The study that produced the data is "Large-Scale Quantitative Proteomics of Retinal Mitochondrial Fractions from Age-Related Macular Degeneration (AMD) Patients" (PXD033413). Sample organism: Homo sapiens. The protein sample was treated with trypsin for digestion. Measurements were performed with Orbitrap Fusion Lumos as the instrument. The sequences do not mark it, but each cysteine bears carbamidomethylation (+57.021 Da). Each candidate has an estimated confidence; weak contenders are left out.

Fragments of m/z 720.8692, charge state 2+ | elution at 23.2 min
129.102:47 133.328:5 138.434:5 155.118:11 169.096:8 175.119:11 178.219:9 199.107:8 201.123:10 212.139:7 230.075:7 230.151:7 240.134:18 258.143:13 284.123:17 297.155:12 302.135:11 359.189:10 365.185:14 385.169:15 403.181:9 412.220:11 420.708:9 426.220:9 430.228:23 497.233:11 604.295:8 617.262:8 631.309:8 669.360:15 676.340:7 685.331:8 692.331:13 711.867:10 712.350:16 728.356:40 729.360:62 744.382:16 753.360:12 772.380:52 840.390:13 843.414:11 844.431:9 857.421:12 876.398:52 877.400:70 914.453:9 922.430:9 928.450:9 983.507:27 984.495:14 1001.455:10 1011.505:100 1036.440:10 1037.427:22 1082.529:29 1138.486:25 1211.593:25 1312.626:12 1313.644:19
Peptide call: KTEAPAAPAAQET(+27.99)K
Certainty: high, 90%
Monoisotopic mass: 1439.7256 Da | Mass error: -1.2 ppm | Bonds covered: 8 of 13 | From protein: Brain acid soluble protein 1 (BASP1, P80723) | Residues: 150-163 | Precursor neutral mass: 1439.724 Da | Stretches of unproven order: P8-A9, A10-K14
Assignments: y(1)-H2O (129.102) | b(2)-H2O (212.139) | b(2) (230.151) | internal APA (240.134) | y(2)-H2O (258.143) | internal TEA-H2O (284.123) | internal TEA (302.135) | b(3) (359.189) | b(4)-H2O (412.220) | b(4) (430.228) | internal PAAQE (497.233) | y(5) (604.295) | b(7) (669.360) | p-H2O(2+) (711.867) | p-NH3(2+) (712.350) | y(7) (772.380) | y(8) (843.414) | y(9) (914.453) | y(10) (1011.505) | y(11) (1082.529) | y(12) (1211.593) | y(13) (1312.626)